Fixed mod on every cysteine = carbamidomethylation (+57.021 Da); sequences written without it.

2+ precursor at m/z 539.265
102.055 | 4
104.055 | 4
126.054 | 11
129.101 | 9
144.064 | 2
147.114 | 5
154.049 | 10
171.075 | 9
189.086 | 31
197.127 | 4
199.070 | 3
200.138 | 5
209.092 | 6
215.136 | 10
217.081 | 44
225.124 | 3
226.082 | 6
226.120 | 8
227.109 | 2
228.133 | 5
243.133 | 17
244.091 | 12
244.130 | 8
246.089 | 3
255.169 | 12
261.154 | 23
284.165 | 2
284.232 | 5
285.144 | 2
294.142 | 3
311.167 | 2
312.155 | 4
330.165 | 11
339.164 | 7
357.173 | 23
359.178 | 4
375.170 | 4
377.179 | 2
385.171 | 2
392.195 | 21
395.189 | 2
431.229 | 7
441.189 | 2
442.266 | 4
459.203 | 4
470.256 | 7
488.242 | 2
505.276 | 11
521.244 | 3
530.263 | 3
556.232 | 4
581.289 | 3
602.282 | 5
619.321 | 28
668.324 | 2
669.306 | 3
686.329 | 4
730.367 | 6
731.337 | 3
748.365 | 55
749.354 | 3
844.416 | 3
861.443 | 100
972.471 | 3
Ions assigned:
m/z 861.44: y7
m/z 748.37: y6
m/z 217.08: b2
m/z 189.09: a2
m/z 619.32: y5
m/z 357.17: internal LEN
m/z 261.15: y2
m/z 392.20: y3
m/z 243.13: internal EL
m/z 244.09: internal EN
m/z 505.28: y4
m/z 330.17: b3
m/z 129.10: y1-H2O
m/z 244.13: y2-NH3
m/z 431.23: y7++
m/z 470.26: internal LENL
m/z 339.16: internal LEN-H2O
m/z 730.37: y6-H2O
m/z 226.08: internal EN-H2O
m/z 228.13: internal NL
m/z 147.11: y1
m/z 200.14: internal NL-CO
m/z 686.33: b6
m/z 312.16: b3-H2O
m/z 102.06: imm E
m/z 375.17: y3-NH3
m/z 459.20: b4
m/z 104.06: imm M
m/z 556.23: b5-NH3
m/z 530.26: parent-H2O++
m/z 199.07: b2-H2O
m/z 246.09: internal MN
m/z 731.34: y6-NH3
m/z 669.31: b6-NH3
m/z 844.42: y7-NH3
m/z 225.12: internal EL-H2O
m/z 972.47: y8-H2O
m/z 668.32: b6-H2O
Plausible peptides:
  SELENLMNK (99%)
PTMs: none
Monoisotopic mass: 1076.5172 Da
Share of listed intensity explained: 81%
Cleavages seen: 7 of 8
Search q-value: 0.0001
Observed mass: 1076.515 Da

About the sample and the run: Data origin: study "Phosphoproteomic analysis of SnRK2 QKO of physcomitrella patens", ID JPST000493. Conditions of this sample: organism: Physcomitrella patens. Proteins were subjected to digestion with trypsin. The measurements were made on TripleTOF 5600.